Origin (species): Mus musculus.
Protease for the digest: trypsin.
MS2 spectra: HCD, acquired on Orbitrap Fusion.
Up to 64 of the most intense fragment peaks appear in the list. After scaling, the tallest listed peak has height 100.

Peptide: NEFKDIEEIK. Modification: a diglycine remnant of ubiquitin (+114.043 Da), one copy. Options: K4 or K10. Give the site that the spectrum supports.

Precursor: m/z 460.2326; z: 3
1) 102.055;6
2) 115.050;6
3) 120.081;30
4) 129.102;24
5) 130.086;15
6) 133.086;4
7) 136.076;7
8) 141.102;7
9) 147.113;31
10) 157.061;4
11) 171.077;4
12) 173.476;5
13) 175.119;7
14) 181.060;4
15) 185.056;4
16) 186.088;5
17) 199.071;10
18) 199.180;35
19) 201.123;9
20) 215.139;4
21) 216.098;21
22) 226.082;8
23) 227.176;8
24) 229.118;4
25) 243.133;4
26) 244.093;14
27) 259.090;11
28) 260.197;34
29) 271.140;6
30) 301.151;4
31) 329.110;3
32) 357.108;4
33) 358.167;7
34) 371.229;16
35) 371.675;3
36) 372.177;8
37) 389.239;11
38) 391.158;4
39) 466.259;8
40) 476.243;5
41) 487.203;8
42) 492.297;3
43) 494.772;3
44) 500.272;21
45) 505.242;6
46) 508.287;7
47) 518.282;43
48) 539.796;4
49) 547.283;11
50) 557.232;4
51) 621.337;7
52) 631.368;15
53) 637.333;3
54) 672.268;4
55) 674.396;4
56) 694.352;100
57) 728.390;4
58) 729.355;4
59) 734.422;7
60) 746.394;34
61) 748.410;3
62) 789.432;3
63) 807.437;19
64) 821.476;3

On the basis of y2 at 260.197, y4 at 518.282 and y6 at 746.394, the site that fits is K4, not K10. With the modification at K4, the peptide reads NEFK[+114.0429]DIEEIK.

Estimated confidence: 99%
What each peak is: 518.282 -> y4 | 746.394 -> y6 | 260.197 -> y2 | 147.113 -> y1 | 120.081 -> imm F | 129.102 -> y1-H2O | 216.098 -> a2 | 500.272 -> y4-H2O | 371.229 -> y3-H2O | 130.086 -> y1-NH3 | 631.368 -> y5 | 244.093 -> b2 | 389.239 -> y3 | 259.090 -> EE internal | 201.123 -> DI-CO internal | 372.177 -> IEE internal | 487.203 -> DIEE internal | 226.082 -> b2-H2O | 102.055 -> imm E | 505.242 -> FK[+114.0429]D internal | 243.133 -> IE internal | 229.118 -> DI internal | 215.139 -> IE-CO internal | 391.158 -> b3 | 728.390 -> y6-H2O | 494.772 -> y7²⁺